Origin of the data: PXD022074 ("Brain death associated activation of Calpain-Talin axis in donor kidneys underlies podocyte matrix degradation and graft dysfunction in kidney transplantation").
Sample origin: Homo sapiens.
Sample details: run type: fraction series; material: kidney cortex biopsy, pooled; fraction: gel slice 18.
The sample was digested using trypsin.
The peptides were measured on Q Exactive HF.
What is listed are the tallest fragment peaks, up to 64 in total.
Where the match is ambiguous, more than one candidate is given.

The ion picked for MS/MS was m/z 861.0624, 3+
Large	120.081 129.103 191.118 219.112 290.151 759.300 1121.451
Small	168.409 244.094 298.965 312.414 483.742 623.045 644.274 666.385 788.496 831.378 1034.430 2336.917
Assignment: AFAAGADIKEMQNLSFQDC[Carbamidomethyl]YSSK
Assignment confidence: 0.90
Modifications: carbamidomethylation on C19
Monoisotopic mass: 2580.1625 Da
Precursor mass error: +1.1 ppm
Intensity explained: 80%
Bonds covered: 6 of 22
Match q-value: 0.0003
From protein: Enoyl-CoA hydratase, mitochondrial (ECHS1, P30084)
Protein's organism: Homo sapiens
Neutral mass: 2580.165 Da
Order not fixed by the main ion series: A1-F2, A4-L14, F16-Q17, C19-K23
Marked peaks:
imm F 120.08
y1-H2O+ 129.10
a2+ 191.12
b2+ 219.11
int(QD) 244.09
b3+ 290.15
y5+ 644.27
y6+ 759.30
y8+ 1034.43
y9+ 1121.45